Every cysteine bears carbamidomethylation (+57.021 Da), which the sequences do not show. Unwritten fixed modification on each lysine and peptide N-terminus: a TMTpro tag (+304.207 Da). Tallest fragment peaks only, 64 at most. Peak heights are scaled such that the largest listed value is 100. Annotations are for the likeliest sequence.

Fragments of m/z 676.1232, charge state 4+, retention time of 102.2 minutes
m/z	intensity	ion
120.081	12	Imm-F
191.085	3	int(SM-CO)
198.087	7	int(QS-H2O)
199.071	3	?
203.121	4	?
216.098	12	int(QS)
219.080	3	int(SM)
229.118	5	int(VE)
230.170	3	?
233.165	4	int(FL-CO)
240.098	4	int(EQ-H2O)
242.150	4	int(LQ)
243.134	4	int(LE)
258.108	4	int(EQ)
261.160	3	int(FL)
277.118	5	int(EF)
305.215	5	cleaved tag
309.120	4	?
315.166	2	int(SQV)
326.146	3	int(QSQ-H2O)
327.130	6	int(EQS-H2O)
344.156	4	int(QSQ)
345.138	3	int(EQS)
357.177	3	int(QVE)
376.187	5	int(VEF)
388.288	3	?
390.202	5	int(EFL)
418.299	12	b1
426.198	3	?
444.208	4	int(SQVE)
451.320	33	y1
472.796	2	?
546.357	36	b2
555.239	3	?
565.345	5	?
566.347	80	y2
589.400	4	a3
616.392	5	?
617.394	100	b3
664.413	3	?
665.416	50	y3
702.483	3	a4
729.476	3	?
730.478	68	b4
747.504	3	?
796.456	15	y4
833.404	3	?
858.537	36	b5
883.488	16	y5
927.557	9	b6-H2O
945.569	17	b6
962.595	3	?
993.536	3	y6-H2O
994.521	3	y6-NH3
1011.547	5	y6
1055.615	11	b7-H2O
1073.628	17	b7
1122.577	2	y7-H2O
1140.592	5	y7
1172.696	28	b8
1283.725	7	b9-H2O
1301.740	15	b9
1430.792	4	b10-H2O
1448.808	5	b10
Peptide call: LQALQSQVEFLEQSMVDK
Chance of being right: 99%
Molecular formula: C107[13C]14H199N25[15N]4O37S; Share of listed intensity explained: 93%; Bond coverage: 17 of 17; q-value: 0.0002; Neutral mass: 2700.464 Da; Stretches of unproven order: none

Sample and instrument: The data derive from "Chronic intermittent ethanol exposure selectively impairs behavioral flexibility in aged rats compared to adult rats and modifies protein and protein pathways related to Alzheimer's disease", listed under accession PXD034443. The sample was obtained from Rattus norvegicus. Sample details: material: hippocampus; time: aged (70 weeks old at start); tmt mix: ethanol gavage and water gavage rats; fraction: 7. The protease used was trypsin. The measurements were made on Q Exactive HF.